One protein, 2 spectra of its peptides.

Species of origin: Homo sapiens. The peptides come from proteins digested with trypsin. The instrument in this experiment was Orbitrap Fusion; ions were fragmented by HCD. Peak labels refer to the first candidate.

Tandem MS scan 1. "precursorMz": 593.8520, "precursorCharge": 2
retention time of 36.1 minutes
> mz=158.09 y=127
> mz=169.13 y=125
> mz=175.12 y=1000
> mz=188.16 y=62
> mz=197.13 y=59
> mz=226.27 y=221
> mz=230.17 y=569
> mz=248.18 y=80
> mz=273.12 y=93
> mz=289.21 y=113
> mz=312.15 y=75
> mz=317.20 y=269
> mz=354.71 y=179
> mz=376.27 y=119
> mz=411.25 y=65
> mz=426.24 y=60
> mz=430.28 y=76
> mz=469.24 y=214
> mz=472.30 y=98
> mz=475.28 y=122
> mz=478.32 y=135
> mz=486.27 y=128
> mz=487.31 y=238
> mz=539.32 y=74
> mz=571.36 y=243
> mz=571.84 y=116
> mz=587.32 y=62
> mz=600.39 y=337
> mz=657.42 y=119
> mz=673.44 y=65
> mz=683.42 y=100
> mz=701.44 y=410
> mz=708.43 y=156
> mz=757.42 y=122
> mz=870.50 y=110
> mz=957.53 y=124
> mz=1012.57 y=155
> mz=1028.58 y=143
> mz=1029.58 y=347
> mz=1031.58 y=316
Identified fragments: 175.12 y1 +R; 486.27 y4 +PVD; 587.32 y5 +T; 757.42 y7 +GL; 870.50 y8 +L; 317.20 b1 +(+229.16)-S; 430.28 b2 +L; 487.31 b3 +G; 600.39 b4 +L; 701.44 b5 +T; 1012.57 b8 +PVD; 158.09 y1-17; 273.12 y2-17; 469.24 y4-17; 683.42 b5-18; 289.21 a1; 673.44 a5; 169.13 internal PV-28; 197.13 internal PV; 312.15 internal PVD; 230.17 whole tag
First choice: (+229.16)-SLGLTPVDR
Confidence: almost certain

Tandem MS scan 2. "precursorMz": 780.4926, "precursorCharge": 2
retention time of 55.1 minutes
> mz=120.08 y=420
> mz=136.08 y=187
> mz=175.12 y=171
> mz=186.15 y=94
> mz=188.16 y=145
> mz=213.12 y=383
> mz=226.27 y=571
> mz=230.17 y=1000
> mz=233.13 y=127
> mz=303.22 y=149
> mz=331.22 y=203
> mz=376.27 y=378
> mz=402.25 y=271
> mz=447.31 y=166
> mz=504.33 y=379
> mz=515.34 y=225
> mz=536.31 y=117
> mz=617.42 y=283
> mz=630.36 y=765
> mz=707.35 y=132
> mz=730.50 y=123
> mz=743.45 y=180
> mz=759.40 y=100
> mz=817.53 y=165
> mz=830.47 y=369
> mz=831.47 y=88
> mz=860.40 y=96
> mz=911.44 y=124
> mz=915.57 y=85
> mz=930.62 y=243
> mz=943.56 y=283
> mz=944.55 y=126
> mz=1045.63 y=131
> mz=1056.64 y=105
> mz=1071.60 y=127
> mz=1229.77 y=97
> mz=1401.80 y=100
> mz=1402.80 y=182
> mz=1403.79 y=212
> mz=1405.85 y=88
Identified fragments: 376.27 y1 +K(+229.16); 447.31 y2 +A; 504.33 y3 +G; 617.42 y4 +L; 730.50 y5 +L; 817.53 y6 +S; 930.62 y7 +L; 1045.63 y8 +D; 1229.77 y10 +AI; 331.22 b1 +(+229.16)-T; 402.25 b2 +A; 515.34 b3 +I; 630.36 b4 +D; 743.45 b5 +L; 830.47 b6 +S; 943.56 b7 +L; 1056.64 b8 +L; 303.22 a1; 915.57 a7; 230.17 whole tag
First choice: (+229.16)-TAIDLSLLGAK(+229.16)
Confidence: almost certain

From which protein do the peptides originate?
[F-actin]-monooxygenase MICAL3 (MICAL3, Q7RTP6).